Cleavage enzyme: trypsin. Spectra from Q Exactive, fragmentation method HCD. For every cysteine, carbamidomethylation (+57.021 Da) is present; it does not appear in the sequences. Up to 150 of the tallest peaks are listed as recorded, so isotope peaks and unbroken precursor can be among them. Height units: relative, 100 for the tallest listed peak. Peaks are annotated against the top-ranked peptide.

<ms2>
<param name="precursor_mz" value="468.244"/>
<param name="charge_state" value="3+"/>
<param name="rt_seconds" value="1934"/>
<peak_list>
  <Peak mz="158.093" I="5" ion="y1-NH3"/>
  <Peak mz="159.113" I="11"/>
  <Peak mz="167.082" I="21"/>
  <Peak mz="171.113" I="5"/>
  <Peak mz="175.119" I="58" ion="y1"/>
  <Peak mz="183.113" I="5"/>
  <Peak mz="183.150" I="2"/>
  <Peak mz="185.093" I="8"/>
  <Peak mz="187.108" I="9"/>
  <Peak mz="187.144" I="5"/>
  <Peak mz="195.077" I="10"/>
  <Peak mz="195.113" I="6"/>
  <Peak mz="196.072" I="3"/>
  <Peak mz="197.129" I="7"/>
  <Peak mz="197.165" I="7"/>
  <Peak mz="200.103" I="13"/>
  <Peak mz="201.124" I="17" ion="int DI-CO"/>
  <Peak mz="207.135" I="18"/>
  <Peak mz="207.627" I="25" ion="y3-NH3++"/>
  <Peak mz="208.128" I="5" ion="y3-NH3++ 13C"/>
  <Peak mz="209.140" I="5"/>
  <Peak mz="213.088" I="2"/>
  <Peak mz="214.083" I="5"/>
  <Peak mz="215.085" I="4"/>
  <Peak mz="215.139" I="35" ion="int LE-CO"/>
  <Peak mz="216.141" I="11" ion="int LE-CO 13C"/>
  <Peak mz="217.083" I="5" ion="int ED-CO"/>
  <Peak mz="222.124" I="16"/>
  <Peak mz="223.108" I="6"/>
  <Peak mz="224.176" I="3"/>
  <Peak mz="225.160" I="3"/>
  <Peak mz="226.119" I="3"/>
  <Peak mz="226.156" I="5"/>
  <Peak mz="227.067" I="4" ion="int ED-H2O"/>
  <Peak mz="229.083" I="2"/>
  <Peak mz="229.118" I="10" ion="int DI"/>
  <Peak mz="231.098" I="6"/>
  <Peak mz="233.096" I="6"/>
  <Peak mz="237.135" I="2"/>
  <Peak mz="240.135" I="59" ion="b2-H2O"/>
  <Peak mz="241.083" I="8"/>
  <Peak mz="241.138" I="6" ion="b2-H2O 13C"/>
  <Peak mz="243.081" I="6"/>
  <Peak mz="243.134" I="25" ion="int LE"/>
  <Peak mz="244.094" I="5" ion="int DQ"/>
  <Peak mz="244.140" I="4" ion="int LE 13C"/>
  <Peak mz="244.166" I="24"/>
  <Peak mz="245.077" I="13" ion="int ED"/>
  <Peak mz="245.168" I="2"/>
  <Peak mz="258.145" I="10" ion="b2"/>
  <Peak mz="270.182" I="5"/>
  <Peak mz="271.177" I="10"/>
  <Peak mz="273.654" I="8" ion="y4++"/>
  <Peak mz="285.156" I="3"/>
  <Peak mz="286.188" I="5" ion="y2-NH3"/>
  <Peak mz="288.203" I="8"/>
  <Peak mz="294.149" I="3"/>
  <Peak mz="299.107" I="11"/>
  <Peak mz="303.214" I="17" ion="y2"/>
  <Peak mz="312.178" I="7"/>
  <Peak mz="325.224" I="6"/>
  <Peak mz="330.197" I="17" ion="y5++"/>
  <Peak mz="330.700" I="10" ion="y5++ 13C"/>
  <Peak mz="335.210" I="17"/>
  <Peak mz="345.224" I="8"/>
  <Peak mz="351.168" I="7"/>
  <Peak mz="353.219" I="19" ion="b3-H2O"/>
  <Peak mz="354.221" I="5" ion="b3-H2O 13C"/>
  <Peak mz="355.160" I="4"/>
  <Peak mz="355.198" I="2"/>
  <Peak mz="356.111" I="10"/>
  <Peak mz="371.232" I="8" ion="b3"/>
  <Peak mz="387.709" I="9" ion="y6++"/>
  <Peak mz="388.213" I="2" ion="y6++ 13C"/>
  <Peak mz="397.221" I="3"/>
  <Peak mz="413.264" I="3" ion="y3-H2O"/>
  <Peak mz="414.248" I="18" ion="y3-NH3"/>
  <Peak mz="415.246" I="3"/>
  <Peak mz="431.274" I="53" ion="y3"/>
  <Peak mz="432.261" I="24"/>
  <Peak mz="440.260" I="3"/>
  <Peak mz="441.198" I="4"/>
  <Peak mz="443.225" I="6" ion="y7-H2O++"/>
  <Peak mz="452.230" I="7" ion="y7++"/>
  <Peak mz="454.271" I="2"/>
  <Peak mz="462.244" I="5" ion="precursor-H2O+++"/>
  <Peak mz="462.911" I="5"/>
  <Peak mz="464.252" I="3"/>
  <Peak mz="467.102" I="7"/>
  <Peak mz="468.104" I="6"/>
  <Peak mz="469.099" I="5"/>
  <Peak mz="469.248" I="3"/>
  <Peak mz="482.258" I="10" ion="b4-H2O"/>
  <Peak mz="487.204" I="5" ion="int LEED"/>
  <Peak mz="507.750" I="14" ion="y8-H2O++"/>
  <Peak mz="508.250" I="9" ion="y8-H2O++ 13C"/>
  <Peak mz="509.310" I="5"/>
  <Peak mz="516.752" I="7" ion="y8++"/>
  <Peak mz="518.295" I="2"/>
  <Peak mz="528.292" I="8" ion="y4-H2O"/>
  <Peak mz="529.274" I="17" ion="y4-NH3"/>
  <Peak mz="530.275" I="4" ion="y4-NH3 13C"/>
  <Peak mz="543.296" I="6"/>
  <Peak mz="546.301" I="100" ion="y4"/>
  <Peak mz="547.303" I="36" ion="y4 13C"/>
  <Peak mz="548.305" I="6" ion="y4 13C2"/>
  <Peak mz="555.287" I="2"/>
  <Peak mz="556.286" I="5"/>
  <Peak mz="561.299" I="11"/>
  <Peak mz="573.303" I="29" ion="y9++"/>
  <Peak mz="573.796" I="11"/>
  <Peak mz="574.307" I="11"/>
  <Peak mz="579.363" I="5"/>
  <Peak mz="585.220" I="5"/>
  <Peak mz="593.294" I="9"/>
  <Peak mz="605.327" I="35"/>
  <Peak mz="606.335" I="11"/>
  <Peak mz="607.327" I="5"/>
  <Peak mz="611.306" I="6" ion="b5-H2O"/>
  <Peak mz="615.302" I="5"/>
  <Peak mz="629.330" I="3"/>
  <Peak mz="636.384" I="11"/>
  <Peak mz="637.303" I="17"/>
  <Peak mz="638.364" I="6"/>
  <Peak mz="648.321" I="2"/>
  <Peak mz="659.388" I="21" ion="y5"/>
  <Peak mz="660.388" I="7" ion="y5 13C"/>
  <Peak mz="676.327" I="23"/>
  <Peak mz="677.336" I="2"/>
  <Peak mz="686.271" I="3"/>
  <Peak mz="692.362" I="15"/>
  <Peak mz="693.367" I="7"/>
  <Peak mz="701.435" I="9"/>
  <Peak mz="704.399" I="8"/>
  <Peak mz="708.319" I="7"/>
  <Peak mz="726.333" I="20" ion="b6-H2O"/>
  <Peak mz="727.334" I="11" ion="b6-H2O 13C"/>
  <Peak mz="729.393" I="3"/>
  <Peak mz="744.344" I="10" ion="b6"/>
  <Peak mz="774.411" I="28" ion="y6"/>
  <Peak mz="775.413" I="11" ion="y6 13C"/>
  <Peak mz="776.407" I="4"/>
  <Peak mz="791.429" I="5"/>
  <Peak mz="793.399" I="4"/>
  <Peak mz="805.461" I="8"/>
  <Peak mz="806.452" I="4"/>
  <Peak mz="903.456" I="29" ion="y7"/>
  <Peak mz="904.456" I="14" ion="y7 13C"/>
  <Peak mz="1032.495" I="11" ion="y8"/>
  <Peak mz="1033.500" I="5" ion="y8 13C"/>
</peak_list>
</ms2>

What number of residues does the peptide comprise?
The peptide has 11 residues.

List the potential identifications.
EKLEEDIDQKR, confident

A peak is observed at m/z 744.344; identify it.
It is b6 at m/z 744.344: the first 6 residues (EKLEED), charge 1+.

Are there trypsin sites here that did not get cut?
Missed cleavages: 2; C-terminal to K2 and K10.